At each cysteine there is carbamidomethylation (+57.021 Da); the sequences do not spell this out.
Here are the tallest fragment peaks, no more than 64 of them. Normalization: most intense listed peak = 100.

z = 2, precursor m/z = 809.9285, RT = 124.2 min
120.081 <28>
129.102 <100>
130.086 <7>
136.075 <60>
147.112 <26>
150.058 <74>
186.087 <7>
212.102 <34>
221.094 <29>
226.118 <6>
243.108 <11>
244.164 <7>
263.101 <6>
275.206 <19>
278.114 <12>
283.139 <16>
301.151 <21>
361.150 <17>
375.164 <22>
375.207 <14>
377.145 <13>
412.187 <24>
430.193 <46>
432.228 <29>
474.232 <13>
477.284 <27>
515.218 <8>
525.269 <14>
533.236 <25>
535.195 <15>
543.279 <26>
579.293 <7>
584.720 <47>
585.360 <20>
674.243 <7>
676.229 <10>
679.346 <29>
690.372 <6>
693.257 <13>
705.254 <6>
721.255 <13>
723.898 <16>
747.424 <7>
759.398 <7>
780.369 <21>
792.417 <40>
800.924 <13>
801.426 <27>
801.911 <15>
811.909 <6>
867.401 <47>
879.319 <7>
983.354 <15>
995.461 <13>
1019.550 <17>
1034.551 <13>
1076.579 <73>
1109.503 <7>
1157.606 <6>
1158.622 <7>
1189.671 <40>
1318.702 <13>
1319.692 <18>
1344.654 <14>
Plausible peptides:
- GDKEIGNIISDAMKK - very strong
Elemental formula: C68H119N19O24S
Explained intensity: 45%
Organism: Homo sapiens
Precursor neutral mass: 1617.842 Da
Order not shown by the fragments: G1-D2, N7-I8, S10-D11, A12-M13
Labelled peaks: 129.102 is y1-H2O, 130.086 is y1-NH3, 147.112 is y1, 275.206 is y2, 283.139 is b3-H2O, 301.151 is b3, 412.187 is b4-H2O, 430.193 is b4, 477.284 is y4, 525.269 is b5-H2O, 543.279 is b5, 679.346 is y6, 723.898 is y13++, 792.417 is y7, 800.924 is precursor-H2O++, 801.426 is precursor-NH3++, 1019.550 is y9, 1076.579 is y10, 1189.671 is y11, 1318.702 is y12, 1344.654 is b13

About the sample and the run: The sample derives from Homo sapiens. Sample conditions: strain: K562; treatment: none (nuclear proteome); extract: nuclear extract, FASP digest; method: label-free, UPS2 spike-in. The technique used to fragment the peptides was HCD.